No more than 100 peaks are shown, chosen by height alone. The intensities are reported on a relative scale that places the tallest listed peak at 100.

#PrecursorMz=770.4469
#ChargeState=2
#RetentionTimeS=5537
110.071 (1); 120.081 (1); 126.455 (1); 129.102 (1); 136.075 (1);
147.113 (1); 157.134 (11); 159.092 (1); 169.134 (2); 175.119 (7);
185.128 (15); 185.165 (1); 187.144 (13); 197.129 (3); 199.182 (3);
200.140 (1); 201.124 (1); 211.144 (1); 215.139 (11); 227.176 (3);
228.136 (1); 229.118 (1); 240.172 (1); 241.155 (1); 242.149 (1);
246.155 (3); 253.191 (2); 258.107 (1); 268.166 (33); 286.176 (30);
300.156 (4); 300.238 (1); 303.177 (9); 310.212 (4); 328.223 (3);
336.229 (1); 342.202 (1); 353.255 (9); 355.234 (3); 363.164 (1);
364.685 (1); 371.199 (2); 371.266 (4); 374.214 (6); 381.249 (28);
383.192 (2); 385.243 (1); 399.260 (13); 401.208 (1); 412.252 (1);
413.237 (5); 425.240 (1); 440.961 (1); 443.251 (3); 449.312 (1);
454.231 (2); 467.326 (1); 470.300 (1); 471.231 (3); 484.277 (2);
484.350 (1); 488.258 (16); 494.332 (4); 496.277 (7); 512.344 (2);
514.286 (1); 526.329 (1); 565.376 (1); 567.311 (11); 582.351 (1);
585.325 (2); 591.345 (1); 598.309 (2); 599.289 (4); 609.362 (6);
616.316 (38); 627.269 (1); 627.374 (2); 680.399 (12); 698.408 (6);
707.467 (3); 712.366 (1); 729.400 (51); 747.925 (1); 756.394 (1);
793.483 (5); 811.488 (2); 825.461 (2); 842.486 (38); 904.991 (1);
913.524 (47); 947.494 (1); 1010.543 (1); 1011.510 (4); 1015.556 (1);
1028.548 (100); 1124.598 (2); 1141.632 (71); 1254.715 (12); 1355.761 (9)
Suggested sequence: ALTILDALIQNAGAR
Estimated confidence: 0.99
Not ruled out: none in contention
PTMs: none; Chemical formula: C67H118N20O21; Calculated monoisotopic mass: 1538.8780 Da; Intensity explained: 88%; Protein: VHS domain-containing protein (SMACR_03838, A0A8S9A647); Residues the ladder does not order: A1-L2
Assignments:
ion	m/z
a2+	157.134
y1+	175.119
b2+	185.128
int. LT-CO	187.144
int. LT-H2O	197.129
int. IL-CO	199.182
int. LD-CO	201.124
int. LT	215.139
int. IL	227.176
int. LD	229.118
int. IQ	242.149
y2+	246.155
b3-H2O+	268.166
b3+	286.176
int. LDA	300.156
y3+	303.177
int. LTI-H2O	310.212
int. LTI	328.223
int. ILD	342.202
int. LIQ	355.234
a4+	371.266
y4+	374.214
b4-H2O+	381.249
b4+	399.260
int. ILDA	413.237
int. TILD	443.251
y5-NH3+	471.231
a5+	484.350
y5+	488.258
b5-H2O+	494.332
b5+	512.344
y6-NH3+	599.289
b6-H2O+	609.362
y6+	616.316
b6+	627.374
b7-H2O+	680.399
b7+	698.408
y7+	729.400
b8-H2O+	793.483
b8+	811.488
y8-NH3+	825.461
y8+	842.486
y9+	913.524
y10-H2O+	1010.543
y10+	1028.548
y11-NH3+	1124.598
y11+	1141.632
y12+	1254.715
y13+	1355.761

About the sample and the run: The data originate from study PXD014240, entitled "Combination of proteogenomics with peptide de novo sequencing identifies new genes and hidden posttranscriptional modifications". The sample was sourced from Sordaria macrospora. Recorded for this sample: strain: R19027 (wild type); genotype: wild type; genome: PRJNA391581; material: mycelium; time: 7 days; medium: BMM liquid medium; method: trypsin digestion, pH 8. The digesting enzyme was trypsin.